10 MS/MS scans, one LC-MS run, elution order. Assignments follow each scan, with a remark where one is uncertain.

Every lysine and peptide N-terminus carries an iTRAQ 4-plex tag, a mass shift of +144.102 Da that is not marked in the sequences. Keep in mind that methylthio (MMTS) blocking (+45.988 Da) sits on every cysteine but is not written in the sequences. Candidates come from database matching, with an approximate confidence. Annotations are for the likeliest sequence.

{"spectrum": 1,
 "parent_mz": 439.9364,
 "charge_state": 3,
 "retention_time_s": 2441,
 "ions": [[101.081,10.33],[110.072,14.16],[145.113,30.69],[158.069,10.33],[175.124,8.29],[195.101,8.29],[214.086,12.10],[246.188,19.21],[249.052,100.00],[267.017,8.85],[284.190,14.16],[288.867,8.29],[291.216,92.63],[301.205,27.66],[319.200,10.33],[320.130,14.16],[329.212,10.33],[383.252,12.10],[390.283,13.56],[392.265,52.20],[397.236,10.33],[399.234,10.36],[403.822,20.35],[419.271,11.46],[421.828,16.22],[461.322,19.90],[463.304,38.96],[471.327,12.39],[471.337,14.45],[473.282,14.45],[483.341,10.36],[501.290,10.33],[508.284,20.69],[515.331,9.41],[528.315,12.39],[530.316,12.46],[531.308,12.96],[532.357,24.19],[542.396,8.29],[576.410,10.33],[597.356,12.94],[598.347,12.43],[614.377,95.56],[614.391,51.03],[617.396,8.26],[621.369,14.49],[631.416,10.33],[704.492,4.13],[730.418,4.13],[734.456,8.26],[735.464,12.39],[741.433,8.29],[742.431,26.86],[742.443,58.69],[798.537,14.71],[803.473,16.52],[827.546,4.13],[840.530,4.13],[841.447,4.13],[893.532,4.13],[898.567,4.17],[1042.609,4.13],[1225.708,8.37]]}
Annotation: 291.216 -> y1 +K; 392.265 -> y2 +T; 463.304 -> y3 +A; 301.205 -> b1 +R; 614.377 -> b4 +VVD; 742.431 -> b5 +Q; 383.252 -> b2-NH3; 597.356 -> b4-NH3
Peptide call: RVVDQIATK (90%)
Calculated mass: 1316.8020 Da | Error: -11.1 ppm | Source protein: Elongation factor G (fusA, B5ELX6) | Order not fixed by the main ion series: V2-D4

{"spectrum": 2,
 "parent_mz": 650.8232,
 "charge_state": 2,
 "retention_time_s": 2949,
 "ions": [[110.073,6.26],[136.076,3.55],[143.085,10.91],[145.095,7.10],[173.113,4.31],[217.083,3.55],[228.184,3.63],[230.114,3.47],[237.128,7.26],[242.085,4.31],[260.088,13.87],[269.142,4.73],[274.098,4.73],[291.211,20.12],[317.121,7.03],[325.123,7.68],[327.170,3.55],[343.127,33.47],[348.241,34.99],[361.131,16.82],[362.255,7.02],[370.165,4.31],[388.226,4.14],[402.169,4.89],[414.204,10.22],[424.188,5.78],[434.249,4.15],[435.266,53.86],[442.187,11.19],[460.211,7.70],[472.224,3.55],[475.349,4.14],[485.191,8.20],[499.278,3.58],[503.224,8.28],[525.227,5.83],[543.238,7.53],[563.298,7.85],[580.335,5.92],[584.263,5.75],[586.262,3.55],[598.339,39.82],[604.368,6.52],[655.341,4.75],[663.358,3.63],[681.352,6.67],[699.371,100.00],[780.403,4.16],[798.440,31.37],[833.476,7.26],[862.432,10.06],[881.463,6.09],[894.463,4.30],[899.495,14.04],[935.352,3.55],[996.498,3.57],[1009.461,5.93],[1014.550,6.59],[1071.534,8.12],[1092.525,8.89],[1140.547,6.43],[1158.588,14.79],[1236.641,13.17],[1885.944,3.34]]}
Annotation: no ion series assigned
Peptide call: unknown

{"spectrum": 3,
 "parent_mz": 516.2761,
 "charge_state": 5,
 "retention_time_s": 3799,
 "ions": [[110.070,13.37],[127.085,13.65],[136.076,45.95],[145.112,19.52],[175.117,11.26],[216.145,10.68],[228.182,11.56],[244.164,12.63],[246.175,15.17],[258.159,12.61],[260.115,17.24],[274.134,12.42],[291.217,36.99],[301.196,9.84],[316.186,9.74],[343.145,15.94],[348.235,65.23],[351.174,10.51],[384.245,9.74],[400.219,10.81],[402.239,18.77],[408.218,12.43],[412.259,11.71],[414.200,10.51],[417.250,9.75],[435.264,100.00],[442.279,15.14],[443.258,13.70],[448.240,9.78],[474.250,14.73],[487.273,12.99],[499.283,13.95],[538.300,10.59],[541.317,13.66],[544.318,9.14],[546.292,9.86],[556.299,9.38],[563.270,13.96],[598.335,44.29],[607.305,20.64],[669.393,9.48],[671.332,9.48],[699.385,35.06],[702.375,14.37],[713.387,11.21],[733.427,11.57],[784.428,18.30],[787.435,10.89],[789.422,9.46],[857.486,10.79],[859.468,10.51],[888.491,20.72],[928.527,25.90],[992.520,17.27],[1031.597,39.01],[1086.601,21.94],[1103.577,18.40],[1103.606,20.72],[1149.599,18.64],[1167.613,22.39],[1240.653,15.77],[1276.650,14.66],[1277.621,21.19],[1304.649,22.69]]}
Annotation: no ion series assigned
Peptide call: unidentified

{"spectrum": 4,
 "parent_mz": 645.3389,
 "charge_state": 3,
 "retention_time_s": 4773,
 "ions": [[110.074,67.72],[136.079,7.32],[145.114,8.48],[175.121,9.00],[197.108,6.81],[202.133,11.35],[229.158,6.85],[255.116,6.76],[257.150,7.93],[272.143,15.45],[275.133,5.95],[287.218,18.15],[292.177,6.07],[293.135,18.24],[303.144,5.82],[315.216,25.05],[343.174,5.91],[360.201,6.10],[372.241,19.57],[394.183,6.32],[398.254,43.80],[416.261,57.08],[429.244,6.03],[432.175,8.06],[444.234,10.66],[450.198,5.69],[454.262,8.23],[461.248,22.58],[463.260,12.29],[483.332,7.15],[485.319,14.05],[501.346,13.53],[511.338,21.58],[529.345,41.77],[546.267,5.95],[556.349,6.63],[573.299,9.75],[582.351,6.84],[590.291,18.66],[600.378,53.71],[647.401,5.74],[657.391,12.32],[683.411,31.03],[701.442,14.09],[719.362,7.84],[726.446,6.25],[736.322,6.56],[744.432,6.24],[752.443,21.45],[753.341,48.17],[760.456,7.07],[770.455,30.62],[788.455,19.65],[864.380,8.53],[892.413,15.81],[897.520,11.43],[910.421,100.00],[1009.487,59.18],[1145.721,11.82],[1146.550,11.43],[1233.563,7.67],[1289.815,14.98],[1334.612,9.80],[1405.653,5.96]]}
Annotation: 175.121 -> y1 +R; 1146.550 -> y8; 1233.563 -> y9 +S; 202.133 -> b1 +G; 315.216 -> b2 +L; 701.442 -> b5 +KGG; 287.218 -> a2
Peptide call: GLKGGSDWARWQER (35%)

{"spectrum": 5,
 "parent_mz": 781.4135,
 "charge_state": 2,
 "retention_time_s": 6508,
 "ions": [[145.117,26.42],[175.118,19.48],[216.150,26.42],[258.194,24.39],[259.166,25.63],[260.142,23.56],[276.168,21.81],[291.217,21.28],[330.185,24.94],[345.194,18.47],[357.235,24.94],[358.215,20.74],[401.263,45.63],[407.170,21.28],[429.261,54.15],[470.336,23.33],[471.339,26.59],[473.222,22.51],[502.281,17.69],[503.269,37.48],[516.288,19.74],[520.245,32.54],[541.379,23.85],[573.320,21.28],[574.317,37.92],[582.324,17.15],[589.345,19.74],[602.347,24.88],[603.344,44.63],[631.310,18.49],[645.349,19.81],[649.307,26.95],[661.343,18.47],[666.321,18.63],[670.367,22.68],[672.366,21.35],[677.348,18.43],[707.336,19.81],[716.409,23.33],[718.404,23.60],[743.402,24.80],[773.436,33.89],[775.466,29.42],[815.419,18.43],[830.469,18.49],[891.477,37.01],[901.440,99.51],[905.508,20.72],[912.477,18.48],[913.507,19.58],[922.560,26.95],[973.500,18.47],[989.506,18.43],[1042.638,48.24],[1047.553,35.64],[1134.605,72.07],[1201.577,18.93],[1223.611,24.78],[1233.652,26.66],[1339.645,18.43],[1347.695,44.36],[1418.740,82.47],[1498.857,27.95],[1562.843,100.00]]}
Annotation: 175.118 -> y1 +R; 276.168 -> y2 +T; 216.150 -> b1 +A; 330.185 -> b2 +N; 429.261 -> b3 +V; 516.288 -> b4 +S; 573.320 -> b5 +G; 743.402 -> b7 +VA; 913.507 -> b9 +LG; 401.263 -> a3
Peptide call: ANVSGVALGMIETR (90%)
Calculated mass: 1560.8416 Da | Error: -18.6 ppm | Order not fixed by the main ion series: V6-A7, L8-G9, M10-E12

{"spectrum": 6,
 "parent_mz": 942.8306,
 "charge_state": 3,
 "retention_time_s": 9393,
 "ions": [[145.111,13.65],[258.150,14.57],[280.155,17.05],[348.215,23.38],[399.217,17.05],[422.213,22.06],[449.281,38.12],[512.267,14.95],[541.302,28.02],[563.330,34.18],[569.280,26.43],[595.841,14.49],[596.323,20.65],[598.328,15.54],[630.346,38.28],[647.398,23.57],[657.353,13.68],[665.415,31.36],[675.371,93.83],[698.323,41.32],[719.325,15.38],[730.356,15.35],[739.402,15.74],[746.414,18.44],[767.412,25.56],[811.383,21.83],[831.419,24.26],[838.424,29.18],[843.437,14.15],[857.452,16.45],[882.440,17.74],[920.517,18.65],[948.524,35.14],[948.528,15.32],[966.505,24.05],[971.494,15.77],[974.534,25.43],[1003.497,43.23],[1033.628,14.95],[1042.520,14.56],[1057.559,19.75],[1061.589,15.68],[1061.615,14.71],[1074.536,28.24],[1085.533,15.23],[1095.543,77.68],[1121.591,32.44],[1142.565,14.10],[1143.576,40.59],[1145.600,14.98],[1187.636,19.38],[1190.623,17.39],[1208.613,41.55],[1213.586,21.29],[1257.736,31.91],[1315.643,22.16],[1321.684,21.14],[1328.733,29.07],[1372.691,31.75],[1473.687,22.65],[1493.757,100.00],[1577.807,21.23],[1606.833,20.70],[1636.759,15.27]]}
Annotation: 449.281 -> y3 +TGK; 675.371 -> y5 +PE; 746.414 -> y6 +A; 974.534 -> y8 +VE; 1121.591 -> y9 +F; 630.346 -> b5; 767.412 -> b6 +H; 966.505 -> b8 +AQ; 1095.543 -> b9 +E; 1208.613 -> b10 +L; 1493.757 -> b13 +LGD; 1606.833 -> b14 +L; 657.353 -> y5-H2O; 857.452 -> y7-H2O; 1190.623 -> b10-H2O
Peptide call: VGITDHAQELLGDLVFVEAPETGK (90%)
Calculated mass: 2825.5055 Da | Error: -12.5 ppm | Source protein: Glycine cleavage system H protein (gcvH, A0A2W1K4T3) | Order not fixed by the main ion series: V1-D5, A7-Q8, L11-D13, V17-E18, P20-E21, T22-K24

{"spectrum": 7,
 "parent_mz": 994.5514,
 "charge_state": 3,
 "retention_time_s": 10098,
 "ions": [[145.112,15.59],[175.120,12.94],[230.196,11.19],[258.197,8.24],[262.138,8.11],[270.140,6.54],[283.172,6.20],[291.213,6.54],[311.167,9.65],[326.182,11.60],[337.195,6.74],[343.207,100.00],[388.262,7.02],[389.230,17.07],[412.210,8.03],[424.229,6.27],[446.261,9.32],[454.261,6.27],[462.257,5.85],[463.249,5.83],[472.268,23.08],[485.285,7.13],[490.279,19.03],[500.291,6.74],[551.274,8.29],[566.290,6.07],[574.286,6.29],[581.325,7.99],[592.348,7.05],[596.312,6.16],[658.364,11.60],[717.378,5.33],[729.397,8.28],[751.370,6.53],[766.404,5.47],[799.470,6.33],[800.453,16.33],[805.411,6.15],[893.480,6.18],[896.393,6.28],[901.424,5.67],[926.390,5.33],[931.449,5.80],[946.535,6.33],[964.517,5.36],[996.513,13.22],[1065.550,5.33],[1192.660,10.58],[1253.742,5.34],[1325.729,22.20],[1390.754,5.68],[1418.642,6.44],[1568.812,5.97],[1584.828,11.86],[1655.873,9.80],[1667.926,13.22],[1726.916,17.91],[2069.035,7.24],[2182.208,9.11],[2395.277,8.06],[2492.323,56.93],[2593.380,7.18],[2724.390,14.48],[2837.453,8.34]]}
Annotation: 175.120 -> y1 +R; 343.207 -> y3 +PA; 1667.926 -> y16; 2395.277 -> y25; 2492.323 -> y26 +P; 2593.380 -> y27 +T; 2724.390 -> y28 +M; 258.197 -> b1 +I; 389.230 -> b2 +M; 490.279 -> b3 +T; 658.364 -> b5 +PA; 729.397 -> b6 +A; 800.453 -> b7 +A; 2182.208 -> b21; 326.182 -> y3-NH3; 1192.660 -> y12-NH3; 1390.754 -> y14-NH3; 472.268 -> b3-H2O; 1655.873 -> b16-H2O; 230.196 -> a1; 270.140 -> internal TPA; 311.167 -> internal PAAA
Peptide call: IMTPAAALAAGSDFLVVGRPVTAAVDPAR (90%)
Calculated mass: 2980.6290 Da | Error: +1.1 ppm | Source protein: Orotidine 5'-phosphate decarboxylase (pyrF, B7J787) | Order not fixed by the main ion series: L8-D13, F14-V21, T22-D26, P27-A28

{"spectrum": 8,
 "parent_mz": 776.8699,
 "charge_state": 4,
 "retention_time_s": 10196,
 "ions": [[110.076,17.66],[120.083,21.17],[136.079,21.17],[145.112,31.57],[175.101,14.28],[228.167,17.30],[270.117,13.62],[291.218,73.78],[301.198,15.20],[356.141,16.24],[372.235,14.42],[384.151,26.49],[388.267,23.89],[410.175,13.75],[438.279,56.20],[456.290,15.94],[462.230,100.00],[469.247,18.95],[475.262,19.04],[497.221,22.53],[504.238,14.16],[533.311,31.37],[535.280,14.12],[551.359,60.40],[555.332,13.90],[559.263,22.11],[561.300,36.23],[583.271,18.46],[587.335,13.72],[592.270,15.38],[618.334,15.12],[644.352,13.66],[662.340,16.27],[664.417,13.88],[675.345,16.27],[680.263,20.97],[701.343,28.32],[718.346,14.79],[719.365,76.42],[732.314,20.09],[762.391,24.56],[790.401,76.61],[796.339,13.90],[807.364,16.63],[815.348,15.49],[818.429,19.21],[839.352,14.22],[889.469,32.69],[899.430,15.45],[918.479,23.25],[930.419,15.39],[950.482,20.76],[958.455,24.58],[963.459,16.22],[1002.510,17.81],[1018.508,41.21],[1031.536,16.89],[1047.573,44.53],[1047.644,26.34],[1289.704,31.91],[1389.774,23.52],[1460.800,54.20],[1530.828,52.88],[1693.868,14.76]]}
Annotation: no ion series assigned
Peptide call: not identified

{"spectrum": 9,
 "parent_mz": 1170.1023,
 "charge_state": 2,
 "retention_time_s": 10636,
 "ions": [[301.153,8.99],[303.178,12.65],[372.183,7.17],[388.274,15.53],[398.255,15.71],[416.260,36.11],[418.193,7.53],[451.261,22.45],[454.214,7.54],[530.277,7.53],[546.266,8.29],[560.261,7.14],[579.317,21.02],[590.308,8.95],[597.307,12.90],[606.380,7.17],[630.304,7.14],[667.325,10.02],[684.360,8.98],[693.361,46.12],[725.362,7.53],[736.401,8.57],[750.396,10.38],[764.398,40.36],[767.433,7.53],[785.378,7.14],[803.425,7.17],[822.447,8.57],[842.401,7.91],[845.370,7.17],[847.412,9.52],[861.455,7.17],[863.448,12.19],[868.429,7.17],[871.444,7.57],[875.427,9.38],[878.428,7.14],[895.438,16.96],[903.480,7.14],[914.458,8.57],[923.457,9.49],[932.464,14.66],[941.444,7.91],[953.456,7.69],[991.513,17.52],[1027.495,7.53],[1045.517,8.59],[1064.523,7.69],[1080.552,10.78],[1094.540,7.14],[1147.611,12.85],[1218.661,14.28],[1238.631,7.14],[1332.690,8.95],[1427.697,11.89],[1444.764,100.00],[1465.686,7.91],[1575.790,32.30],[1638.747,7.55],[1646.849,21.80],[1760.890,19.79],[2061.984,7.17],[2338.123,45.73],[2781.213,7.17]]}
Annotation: 451.261 -> y3 +YLR; 750.396 -> y6 +LAD; 1218.661 -> y11; 1444.764 -> y13 +PE; 1575.790 -> y14 +M; 1646.849 -> y15 +A; 1760.890 -> y16 +N; 303.178 -> b2 +AS; 416.260 -> b3 +I; 579.317 -> b4 +Y; 693.361 -> b5 +N; 764.398 -> b6 +A; 895.438 -> b7 +M; 953.456 -> y17-H2O++; 398.255 -> b3-H2O; 878.428 -> b7-NH3; 388.274 -> a3; 736.401 -> a6
Peptide call: ASIYNAMPEAGVQILADYLR (90%)
Calculated mass: 2338.2113 Da | Error: -9.1 ppm | Source protein: Phosphoserine aminotransferase (serC, B5EPR5) | Order not fixed by the main ion series: A1-S2, P8-E9, A10-I14, L15-D17, Y18-R20

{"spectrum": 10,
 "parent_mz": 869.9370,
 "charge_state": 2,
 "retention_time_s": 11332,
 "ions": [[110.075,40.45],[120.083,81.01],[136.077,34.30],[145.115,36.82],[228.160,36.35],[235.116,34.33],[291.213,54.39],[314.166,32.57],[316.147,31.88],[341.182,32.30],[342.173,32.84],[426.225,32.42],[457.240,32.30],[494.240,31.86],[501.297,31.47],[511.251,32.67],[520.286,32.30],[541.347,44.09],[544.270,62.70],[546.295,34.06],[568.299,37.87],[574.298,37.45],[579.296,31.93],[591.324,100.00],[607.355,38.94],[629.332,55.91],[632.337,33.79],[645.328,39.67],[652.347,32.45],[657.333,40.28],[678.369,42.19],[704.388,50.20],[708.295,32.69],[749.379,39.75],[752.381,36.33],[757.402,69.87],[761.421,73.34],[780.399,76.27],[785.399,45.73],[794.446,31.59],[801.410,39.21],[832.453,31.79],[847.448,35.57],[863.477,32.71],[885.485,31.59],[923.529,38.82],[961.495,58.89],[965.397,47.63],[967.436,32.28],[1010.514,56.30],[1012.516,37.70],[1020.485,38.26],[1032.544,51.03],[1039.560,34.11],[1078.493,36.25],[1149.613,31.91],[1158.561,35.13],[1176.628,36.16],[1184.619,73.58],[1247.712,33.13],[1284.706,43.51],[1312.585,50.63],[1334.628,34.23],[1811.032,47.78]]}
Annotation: no ion series assigned
Peptide call: no peptide assigned

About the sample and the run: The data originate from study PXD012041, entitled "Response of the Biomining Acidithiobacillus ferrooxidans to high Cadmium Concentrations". organism=Acidithiobacillus ferrooxidans ATCC 53993. Experimental condition: strain: ATCC 53993; material: cells; itraq mix: control (114), adapted to 100 mM CdSO4 (115), 60 min shock in 75 mM CdSO4 (116). Enzymatic digestion was performed using trypsin. Instrument | TripleTOF 5600.